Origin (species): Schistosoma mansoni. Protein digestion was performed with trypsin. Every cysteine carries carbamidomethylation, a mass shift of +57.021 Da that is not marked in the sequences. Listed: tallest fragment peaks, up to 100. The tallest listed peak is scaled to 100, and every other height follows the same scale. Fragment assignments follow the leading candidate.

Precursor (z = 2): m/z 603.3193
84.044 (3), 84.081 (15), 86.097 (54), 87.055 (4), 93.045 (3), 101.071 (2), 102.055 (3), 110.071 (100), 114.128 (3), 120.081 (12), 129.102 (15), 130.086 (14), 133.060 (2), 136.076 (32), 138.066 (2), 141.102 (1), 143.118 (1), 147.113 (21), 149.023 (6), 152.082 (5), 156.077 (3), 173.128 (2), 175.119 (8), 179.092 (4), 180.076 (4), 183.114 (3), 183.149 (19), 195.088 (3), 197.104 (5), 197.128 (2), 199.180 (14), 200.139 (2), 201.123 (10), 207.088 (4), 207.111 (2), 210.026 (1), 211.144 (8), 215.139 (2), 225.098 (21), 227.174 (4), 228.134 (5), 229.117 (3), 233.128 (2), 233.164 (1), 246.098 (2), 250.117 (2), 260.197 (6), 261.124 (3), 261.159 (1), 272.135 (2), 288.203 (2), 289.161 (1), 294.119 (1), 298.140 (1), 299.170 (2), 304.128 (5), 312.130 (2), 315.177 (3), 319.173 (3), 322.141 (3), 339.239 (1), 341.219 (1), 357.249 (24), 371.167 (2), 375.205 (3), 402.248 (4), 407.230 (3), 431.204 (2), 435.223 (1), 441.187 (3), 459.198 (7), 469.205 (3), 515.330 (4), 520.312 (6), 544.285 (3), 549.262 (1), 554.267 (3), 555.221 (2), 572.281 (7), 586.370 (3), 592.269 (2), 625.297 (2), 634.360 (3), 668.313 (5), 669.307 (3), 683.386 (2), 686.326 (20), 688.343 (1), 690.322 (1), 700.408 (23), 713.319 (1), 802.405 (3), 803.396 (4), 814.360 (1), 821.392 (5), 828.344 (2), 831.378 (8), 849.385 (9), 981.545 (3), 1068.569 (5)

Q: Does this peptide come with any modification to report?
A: Negative.

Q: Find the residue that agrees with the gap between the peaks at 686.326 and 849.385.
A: The gap comes to 163.059. The residue that fits is tyrosine (Y), residue mass 163.063.

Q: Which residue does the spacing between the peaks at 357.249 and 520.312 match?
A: Difference 163.063, in line with tyrosine (Y) (residue mass 163.063).

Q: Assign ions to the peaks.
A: 147.11 (y1), 260.20 (y2), 357.25 (y3), 520.31 (y4), 634.36 (y5), 981.55 (y8), 1068.57 (y9), 225.10 (b2), 312.13 (b3), 459.20 (b4), 572.28 (b5), 686.33 (b6), 849.39 (b7), 129.10 (y1-H2O), 130.09 (y1-NH3), 339.24 (y3-H2O), 207.09 (b2-H2O), 294.12 (b3-H2O), 441.19 (b4-H2O), 554.27 (b5-H2O), 668.31 (b6-H2O), 831.38 (b7-H2O), 197.10 (a2), 431.20 (a4), 544.29 (a5), 821.39 (a7), 183.15 (internal PI-CO), 200.14 (internal IN-CO), 211.14 (internal PI), 228.13 (internal IN), 233.13 (internal YP-CO), 233.16 (internal FI-CO), 261.12 (internal YP), 261.16 (internal FI), 304.13 (internal SSF-H2O), 322.14 (internal SSF), 375.21 (internal FIN), 435.22 (internal SSFI), 84.08 (imm(K-NH3)), 86.10 (imm(L/I)), 87.06 (imm(N)), 110.07 (imm(H)), 120.08 (imm(F)), 136.08 (imm(Y))

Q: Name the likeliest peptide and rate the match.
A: HSSFINYPIK
Confidence in the match: 99%

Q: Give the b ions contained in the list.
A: b2, b3, b4, b5, b6 and b7.

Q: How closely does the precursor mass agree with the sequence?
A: The computed m/z is 603.3193; the error is therefore 0.0 ppm.

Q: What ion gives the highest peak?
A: The peak at m/z 110.071 is the ion imm(H), which here means the immonium ion of histidine.